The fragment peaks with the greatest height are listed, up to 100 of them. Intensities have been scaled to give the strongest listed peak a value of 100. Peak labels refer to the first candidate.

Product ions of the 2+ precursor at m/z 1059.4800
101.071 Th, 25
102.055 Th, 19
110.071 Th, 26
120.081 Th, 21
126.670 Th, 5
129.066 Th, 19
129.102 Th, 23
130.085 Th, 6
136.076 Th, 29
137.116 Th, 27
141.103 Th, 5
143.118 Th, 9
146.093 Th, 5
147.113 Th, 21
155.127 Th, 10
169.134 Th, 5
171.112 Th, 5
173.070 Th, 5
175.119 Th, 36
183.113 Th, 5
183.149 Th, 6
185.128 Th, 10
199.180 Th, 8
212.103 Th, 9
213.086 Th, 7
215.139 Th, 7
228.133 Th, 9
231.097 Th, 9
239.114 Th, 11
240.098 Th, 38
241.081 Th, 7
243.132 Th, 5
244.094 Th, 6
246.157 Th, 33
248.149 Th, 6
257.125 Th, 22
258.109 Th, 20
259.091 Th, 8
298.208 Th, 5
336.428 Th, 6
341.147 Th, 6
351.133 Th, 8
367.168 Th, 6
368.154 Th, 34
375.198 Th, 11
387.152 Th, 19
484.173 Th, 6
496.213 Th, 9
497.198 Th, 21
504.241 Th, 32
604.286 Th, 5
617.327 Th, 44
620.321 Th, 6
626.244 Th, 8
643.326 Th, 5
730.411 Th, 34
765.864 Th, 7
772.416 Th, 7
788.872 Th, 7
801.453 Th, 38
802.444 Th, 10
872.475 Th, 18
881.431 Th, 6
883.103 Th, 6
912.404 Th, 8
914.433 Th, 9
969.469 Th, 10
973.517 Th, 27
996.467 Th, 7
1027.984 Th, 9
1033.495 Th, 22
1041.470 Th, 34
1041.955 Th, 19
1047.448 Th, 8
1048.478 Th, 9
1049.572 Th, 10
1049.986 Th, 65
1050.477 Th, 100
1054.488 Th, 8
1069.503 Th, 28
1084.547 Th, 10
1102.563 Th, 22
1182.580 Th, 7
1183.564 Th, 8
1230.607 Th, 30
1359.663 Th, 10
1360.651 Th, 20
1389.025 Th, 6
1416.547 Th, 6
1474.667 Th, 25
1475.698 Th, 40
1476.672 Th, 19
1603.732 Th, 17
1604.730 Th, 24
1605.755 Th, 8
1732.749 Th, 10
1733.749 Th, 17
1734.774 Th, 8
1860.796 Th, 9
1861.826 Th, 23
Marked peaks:
175.119	y1+ +R
246.157	y2+ +A
375.198	y3+ +E
504.241	y4+ +E
617.327	y5+ +L
730.411	y6+ +L
801.453	y7+ +A
872.475	y8+ +A
973.517	y9+ +T
1102.563	y10+ +E
1360.651	y12+ +EQ(+0.98)
1475.698	y13+ +D
1604.730	y14+ +E
1733.749	y15+ +E
1861.826	y16+ +Q
257.125	b2+ +QQ
1084.547	y10-H2O+
239.114	b2-H2O+
240.098	b2-NH3+
367.168	b3-H2O+
368.154	b3-NH3+
496.213	b4-H2O+
497.198	b4-NH3+
626.244	b5-NH3+
101.071	a1+
1050.477	precursor-H2O++
185.128	int(AL)
213.086	int(ET-H2O)
215.139	int(LE-CO)
231.097	int(ET)
241.081	int(EE-H2O)
243.132	int(LE)
258.109	int(QE)
259.091	int(EE)
387.152	int(QEE)
102.055	immonium E
Top hit: QQQEEDEQ(+0.98)ETAALLEEAR
Conf.: very strong, 99%
Alternatives: nothing close
Modified residues: deamidation on Q8
Chemical formula: C85H136N24O39
Precursor mass error: +2.7 ppm
Cleavages seen: 15 of 17
Protein match: Splicing factor YJU2 (YJU2, Q9BW85)
Residues: 186-203
Observed mass: 2116.945 Da
Stretches of unproven order: E7-Q8

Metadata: The biological material was derived from Homo sapiens. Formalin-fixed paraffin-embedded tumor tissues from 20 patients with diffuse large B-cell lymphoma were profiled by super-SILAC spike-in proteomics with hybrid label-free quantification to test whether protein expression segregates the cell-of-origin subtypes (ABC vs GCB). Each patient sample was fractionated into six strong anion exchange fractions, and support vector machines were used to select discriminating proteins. Conditions of this sample: material: formalin-fixed paraffin-embedded tumor tissue; clinical group: diffuse large B-cell lymphoma; mixed: patient tumor and super-SILAC cell line standard; extract: tryptic peptides, strong anion exchange fractionation. enzyme=trypsin. Acquired with HCD fragmentation.